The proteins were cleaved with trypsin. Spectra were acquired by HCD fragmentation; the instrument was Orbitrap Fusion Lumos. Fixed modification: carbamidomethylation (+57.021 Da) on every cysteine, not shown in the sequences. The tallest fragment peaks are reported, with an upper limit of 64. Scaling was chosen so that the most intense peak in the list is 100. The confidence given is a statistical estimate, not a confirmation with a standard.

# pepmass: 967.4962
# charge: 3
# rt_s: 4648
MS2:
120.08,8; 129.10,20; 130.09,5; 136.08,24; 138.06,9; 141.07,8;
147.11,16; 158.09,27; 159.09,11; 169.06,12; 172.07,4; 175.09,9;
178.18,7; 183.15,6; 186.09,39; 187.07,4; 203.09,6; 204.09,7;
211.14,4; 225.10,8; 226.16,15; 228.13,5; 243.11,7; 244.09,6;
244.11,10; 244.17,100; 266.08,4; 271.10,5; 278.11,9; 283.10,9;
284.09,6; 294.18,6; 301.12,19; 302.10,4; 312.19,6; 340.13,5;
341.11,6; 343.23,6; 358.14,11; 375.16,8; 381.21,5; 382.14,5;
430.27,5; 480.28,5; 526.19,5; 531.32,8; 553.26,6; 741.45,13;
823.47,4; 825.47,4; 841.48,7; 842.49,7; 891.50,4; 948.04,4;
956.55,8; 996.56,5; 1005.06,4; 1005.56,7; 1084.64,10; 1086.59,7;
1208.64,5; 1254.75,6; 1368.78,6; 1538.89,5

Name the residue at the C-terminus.
K, lysine.

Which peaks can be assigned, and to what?
y1 (147.11), y2 (244.17), y3 (343.23), y4 (430.27), y5 (531.32), y7 (741.45), y8 (842.49), y9 (956.55), y10 (1084.64), y12 (1254.75), y13 (1368.78), y15 (1538.89), y17++ (891.50), y18++ (948.04), y19++ (1005.06), y20++ (1086.59), b2 (186.09), b3 (301.12), b4 (358.14), y1-H2O (129.10), y1-NH3 (130.09), y2-H2O (226.16), y8-NH3 (825.47), b2-NH3 (169.06), b3-H2O (283.10), b3-NH3 (284.09), b4-H2O (340.13), b4-NH3 (341.11), b6-NH3 (526.19), a2 (158.09), int(NG) (172.07), int(PI-CO) (183.15), int(AD) (187.07), int(PI) (211.14), int(NL) (228.13), int(GQG) (243.11), int(DQ) (244.09), int(GW) (244.11), int(YN) (278.11), int(TPI-H2O) (294.18), int(TPI) (312.19), Imm-Y (136.08), Imm-W (159.09), y19++ M+1 (1005.56)

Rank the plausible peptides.
NADGQGWYNLDQGLNGIKNTPITSVPK [firm, 99%]